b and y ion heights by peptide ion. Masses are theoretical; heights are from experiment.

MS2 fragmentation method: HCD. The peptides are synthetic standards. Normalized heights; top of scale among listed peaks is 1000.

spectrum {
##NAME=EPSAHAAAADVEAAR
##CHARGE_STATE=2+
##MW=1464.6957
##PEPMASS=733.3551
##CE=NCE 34
Ion m/z	RelativeIntensity	assignment
175.119	210	y1
227.103	20	b2
246.156	30	y2
314.135	30	b3
317.193	210	y3
385.172	30	b4
446.236	60	y4
522.231	90	b5
541.273	460	y11^2
545.304	510	y5
575.262	300	b12^2
576.791	70	y12^2
593.268	80	b6
620.307	60	y13^2
646.299	210	b14^2
660.331	140	y6
664.305	40	b7
668.834	210	y14^2
731.368	270	y7
735.342	20	b8
802.405	450	y8
806.379	10	b9
873.442	930	y9
921.406	20	b10
944.480	1000	y10
1081.538	270	y11
1152.576	40	y12
1239.608	90	y13
}

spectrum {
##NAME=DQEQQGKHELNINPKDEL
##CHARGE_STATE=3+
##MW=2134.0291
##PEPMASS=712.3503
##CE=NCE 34
Ion m/z	RelativeIntensity	assignment
132.102	150	y1
244.093	1000	b2
261.145	20	y2
373.135	310	b3
376.171	30	y3
476.218	70	b8^2
501.194	70	b4
504.266	200	y4
540.739	180	b9^2
597.281	70	b10^2
601.319	990	y5
629.253	20	b5
654.302	140	b11^2
661.341	40	y11^2
710.844	60	b12^2
715.362	180	y6
753.899	50	y13^2
767.866	50	b13^2
816.392	40	b14^2
828.446	40	y7
937.953	40	b16^2
942.489	80	y8
946.479	50	y16^2
1055.573	60	y9
1080.470	30	b9
1184.616	30	y10
1193.555	20	b10
1321.675	30	y11
}

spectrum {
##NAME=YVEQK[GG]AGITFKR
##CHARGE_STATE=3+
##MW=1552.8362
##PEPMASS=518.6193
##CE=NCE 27
Ion m/z	RelativeIntensity	assignment
175.119	60	y1
263.139	240	b2
276.169	20	y4^2
361.221	40	y6^2
396.740	30	y7^2
450.282	60	y3
517.809	80	y8^2
551.330	170	y4
581.838	170	y9^2
646.359	1000	y10^2
695.894	300	y11^2
721.436	120	y6
792.473	100	y7
890.437	30	b7
}

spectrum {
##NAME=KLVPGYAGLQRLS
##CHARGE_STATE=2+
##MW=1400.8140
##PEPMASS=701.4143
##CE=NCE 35
Ion m/z	RelativeIntensity	assignment
242.186	90	b2
341.255	320	b3
375.235	20	y3
503.294	20	y4
531.291	160	y10^2
580.825	40	y11^2
616.378	10	y5
658.392	10	b6
673.399	90	y6
744.436	90	y7
907.500	40	y8
964.521	100	y9
1061.574	1000	y10
1160.642	120	y11
1273.726	50	y12
}

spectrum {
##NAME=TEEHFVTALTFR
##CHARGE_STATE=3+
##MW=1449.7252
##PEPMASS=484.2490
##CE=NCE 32
Ion m/z	RelativeIntensity	assignment
175.119	180	y1
212.121	30	y3^2
231.098	120	b2
268.663	50	y4^2
322.187	220	y2
322.637	60	b5^2
372.172	10	b6^2
422.695	50	b7^2
423.235	1000	y3
458.214	20	b8^2
497.199	310	b4
536.319	770	y4
546.303	90	y9^2
607.356	570	y5
610.825	20	y10^2
644.267	370	b5
675.346	40	y11^2
708.404	620	y6
743.336	190	b6
807.472	160	y7
844.384	80	b7
915.421	100	b8
954.541	160	y8
}

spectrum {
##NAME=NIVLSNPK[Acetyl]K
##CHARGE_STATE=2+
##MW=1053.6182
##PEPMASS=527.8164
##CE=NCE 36
Ion m/z	RelativeIntensity	assignment
147.113	50	y1
228.134	540	b2
317.218	90	y2
327.203	220	b3
414.271	1000	y3
528.314	160	y4
615.346	320	y5
728.430	440	y6
738.414	20	b7
827.499	510	y7
}

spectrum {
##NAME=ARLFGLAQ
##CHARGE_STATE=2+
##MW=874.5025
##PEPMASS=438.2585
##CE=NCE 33
Ion m/z	RelativeIntensity	assignment
147.076	1000	y1
218.114	350	y2
228.146	80	b2
341.230	40	b3
488.298	70	b4
545.319	410	b5
658.404	840	b6
729.441	470	b7
}

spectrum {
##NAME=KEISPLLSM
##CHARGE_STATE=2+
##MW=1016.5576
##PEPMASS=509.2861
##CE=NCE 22
Ion m/z	RelativeIntensity	assignment
150.058	290	y1
237.090	870	y2
334.703	20	b6^2
350.174	80	y3
371.229	80	b3
391.245	100	b7^2
434.761	170	b8^2
458.261	70	b4
555.314	10	b5
560.311	80	y5
647.343	60	y6
668.398	350	b6
781.482	1000	b7
868.514	350	b8
}

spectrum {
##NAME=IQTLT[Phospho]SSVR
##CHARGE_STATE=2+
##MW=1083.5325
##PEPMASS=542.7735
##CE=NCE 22
Ion m/z	RelativeIntensity	assignment
175.119	50	y1
242.150	660	b2
274.187	20	y2
343.198	100	b3
361.219	40	y3
422.202	20	y7^2
448.251	70	y4
456.282	30	b4
486.232	220	y8^2
629.265	90	y5
742.349	110	y6
843.397	1000	y7
}

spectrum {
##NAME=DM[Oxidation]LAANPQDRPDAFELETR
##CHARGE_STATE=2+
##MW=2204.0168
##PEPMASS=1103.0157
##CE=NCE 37
Ion m/z	RelativeIntensity	assignment
175.119	340	y1
263.070	200	b2
276.167	1000	y2
376.154	120	b3
405.209	50	y3
447.191	80	b4
518.293	300	y4
617.315	910	y10^2
632.271	20	b6
647.336	70	y5
674.828	40	y11^2
787.384	220	y13^2
794.404	110	y6
844.405	50	y14^2
865.441	810	y7
879.924	50	y15^2
915.442	60	y16^2
971.984	120	y17^2
980.468	60	y8
1045.502	30	y18^2
1077.521	430	y9
1233.622	100	y10
1340.590	40	b12
1348.649	20	y11
1558.695	40	b14
}

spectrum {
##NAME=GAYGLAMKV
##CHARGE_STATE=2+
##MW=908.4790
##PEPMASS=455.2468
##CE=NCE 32
Ion m/z	RelativeIntensity	assignment
118.086	120	y1
129.066	260	b2
246.181	880	y2
281.175	20	y5^2
292.129	120	b3
349.151	140	b4
377.222	410	y3
391.217	80	y7^2
448.259	450	y4
533.272	40	b6
561.343	260	y5
618.364	1000	y6
781.428	310	y7
}

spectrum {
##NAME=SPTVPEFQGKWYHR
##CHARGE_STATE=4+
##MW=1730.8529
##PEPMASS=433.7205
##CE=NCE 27
Ion m/z	RelativeIntensity	assignment
175.119	230	y1
185.092	220	b2
286.140	120	b3
312.178	170	y2
331.164	70	y4^2
374.526	130	y8^3
385.208	220	b4
423.722	620	y6^2
449.891	980	y10^3
475.241	230	y3
482.261	120	b5
487.751	360	y7^2
548.948	50	y13^3
561.286	690	y8^2
611.304	210	b6
625.807	220	y9^2
661.320	480	y4
674.333	1000	y10^2
846.437	190	y6
}

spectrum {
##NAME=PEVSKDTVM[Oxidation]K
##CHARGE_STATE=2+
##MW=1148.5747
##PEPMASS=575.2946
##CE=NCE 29
Ion m/z	RelativeIntensity	assignment
147.113	150	y1
227.103	1000	b2
294.148	240	y2
326.171	320	b3
393.217	20	y3
413.203	60	b4
462.247	210	y8^2
494.264	160	y4
502.242	30	b9^2
526.768	210	y9^2
541.298	30	b5
609.291	150	y5
656.325	110	b6
737.386	110	y6
757.373	30	b7
824.418	480	y7
856.441	120	b8
923.487	610	y8
1003.477	100	b9
1052.529	180	y9
}

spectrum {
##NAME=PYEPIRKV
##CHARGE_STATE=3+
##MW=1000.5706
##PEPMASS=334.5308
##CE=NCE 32
Ion m/z	RelativeIntensity	assignment
118.086	40	y1
246.181	40	y2
261.123	140	b2
306.713	240	y5^2
378.706	10	b6^2
390.166	110	b3
402.282	190	y3
487.219	20	b4
515.366	220	y4
612.419	1000	y5
741.462	90	y6
}